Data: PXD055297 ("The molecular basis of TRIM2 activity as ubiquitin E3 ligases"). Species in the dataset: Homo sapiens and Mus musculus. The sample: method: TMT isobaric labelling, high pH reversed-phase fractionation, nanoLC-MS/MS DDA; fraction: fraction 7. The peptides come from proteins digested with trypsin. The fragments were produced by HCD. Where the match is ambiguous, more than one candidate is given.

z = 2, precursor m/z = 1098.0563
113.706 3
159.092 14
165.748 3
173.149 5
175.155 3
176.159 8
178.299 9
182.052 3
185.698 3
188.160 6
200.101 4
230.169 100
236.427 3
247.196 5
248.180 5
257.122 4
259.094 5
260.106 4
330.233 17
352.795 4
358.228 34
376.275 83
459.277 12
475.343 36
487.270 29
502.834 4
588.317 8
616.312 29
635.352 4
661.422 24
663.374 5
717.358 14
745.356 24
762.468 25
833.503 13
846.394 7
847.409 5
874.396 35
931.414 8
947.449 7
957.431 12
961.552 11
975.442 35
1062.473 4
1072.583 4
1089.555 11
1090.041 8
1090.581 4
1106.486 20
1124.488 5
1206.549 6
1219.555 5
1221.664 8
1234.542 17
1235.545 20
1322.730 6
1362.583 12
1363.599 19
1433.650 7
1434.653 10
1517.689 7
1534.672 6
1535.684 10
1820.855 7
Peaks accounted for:
mz,ion
159.092,imm. W
200.101,internal QA
230.169,whole tag
257.122,internal QQ
259.094,internal EE
260.106,internal MQ
330.233,a1+
358.228,b1+
376.275,y1+
459.277,a2+
475.343,y2+
487.270,b2+
588.317,a3+
616.312,b3+
661.422,y3+
717.358,a4+
745.356,b4+
762.468,y4+
833.503,y5+
874.396,b5+
947.449,a6+
957.431,b6-H2O+
975.442,b6+
1106.486,b7+
1206.549,a8+
1234.542,b8+
1235.545,b8+ M+1
1433.650,b10+
1434.653,b10+ M+1
1534.672,b11+
1535.684,b11+ M+1
1820.855,y13-NH3+
First choice: (tmt)-QEEEETMQQATWVK(tmt)
Certainty: confident, 99%
Competing matches: nothing close
Modified residues: a TMT 6/10/11-plex tag on the N-terminus and a TMT 6/10/11-plex tag on K14
Molecular formula: C89[13C]8H153N21[15N]2O32S
Precursor error: -0.1 ppm
Matched intensity: 77%
Cleavages seen: 13 of 13
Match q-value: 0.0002